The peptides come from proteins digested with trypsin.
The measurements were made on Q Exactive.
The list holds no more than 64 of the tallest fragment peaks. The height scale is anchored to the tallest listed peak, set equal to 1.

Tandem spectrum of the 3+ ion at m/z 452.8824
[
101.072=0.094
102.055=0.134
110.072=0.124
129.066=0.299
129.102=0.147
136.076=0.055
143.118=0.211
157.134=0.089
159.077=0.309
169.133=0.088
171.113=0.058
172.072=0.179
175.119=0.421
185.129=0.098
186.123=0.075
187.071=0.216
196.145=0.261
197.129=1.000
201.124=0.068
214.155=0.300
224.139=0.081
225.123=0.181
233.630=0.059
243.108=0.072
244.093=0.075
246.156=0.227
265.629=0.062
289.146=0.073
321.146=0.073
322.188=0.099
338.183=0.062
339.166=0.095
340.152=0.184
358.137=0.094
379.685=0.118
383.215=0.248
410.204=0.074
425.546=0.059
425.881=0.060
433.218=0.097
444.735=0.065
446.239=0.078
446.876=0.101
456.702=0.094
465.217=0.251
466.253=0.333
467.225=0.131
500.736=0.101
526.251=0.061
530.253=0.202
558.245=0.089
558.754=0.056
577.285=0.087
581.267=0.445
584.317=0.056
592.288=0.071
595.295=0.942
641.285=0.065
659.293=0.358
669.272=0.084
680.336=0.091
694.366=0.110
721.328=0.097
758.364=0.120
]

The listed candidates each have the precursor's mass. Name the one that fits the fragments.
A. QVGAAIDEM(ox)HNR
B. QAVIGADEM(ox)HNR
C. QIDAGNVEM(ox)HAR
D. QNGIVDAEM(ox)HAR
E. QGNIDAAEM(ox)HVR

Choice C, QIDAGNVEM(ox)HAR. The b and y ions that match come to 1 for A, 1 for B, 11 for C, 7 for D and 3 for E.

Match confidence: near certain
Explained peaks:
175.119  y1
246.156  y2
383.215  y3
530.253  y4
265.629  y4^2+
659.293  y5
758.364  y6
379.685  y6^2+
465.217  y8^2+
500.736  y9^2+
558.245  y10^2+
466.253  y4-CH4SO
233.630  y4-CH4SO^2+
595.295  y5-CH4SO
641.285  y5-H2O
321.146  y5-H2O^2+
694.366  y6-CH4SO
433.218  y8-CH4SO^2+
456.702  y8-NH3^2+
526.251  y10-CH4SO^2+
224.139  b2-H2O
225.123  b2-NH3
339.166  b3-H2O
340.152  b3-NH3
410.204  b4-H2O
467.225  b5-H2O
581.267  b6-H2O
680.336  b7-H2O
101.072  a1
214.155  a2
446.876  parent-H2O^3+
129.066  internal AG
159.077  internal DA-CO
172.072  internal GN
187.071  internal DA
243.108  internal AGN
244.093  internal DAG
358.137  internal DAGN
102.055  E immonium
110.072  H immonium